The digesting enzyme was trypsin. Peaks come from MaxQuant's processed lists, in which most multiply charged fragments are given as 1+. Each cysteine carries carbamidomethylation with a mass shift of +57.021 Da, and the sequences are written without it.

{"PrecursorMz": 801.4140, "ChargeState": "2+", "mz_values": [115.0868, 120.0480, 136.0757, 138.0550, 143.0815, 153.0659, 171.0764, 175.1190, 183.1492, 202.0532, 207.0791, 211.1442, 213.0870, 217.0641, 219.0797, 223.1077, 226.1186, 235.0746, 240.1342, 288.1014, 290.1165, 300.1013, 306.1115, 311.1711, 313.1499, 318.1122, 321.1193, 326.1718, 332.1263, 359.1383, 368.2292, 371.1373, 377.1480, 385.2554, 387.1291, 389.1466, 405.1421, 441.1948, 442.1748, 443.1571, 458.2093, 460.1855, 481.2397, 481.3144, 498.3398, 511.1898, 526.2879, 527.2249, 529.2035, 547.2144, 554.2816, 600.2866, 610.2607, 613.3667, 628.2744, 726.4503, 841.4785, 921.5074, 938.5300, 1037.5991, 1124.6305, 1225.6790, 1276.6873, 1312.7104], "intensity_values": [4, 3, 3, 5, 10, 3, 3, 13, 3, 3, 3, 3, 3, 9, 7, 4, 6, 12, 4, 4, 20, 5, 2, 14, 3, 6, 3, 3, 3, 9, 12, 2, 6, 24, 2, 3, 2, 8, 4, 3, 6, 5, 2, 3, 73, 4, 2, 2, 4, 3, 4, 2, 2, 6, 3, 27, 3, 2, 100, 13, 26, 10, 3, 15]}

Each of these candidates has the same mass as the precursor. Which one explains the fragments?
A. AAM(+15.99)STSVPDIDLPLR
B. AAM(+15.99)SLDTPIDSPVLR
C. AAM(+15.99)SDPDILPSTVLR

Option A, AAM(+15.99)STSVPDIDLPLR. Series b and y, matched ions: 14 for A, 6 for B and 6 for C.

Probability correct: 0.99
Identified fragments: y1 at 175.1190 | y3 at 385.2554 | y4 at 498.3398 | y5 at 613.3667 | y6 at 726.4503 | y7 at 841.4785 | y8 at 938.5300 | y9 at 1037.5991 | y10 at 1124.6305 | y11 at 1225.6790 | y12 at 1312.7104 | b2 at 143.0815 | b3 at 290.1165 | b4 at 377.1480 | y3-NH3 at 368.2292 | y4-NH3 at 481.3144 | y8-NH3 at 921.5074 | b3-CH4SO at 226.1186 | b4-CH4SO at 313.1499 | b4-H2O at 359.1383 | b5-H2O at 460.1855 | b6-H2O at 547.2144 | a2 at 115.0868 | LP-CO internal at 183.1492 | M(+15.99)S-CO internal at 207.0791 | LP internal at 211.1442 | PD internal at 213.0870 | M(+15.99)S-H2O internal at 217.0641 | AM(+15.99) internal at 219.0797 | M(+15.99)S internal at 235.0746 | AM(+15.99)S-H2O internal at 288.1014 | AM(+15.99)S internal at 306.1115 | PDI internal at 326.1718 | PDID internal at 441.1948 | PDIDL internal at 554.2816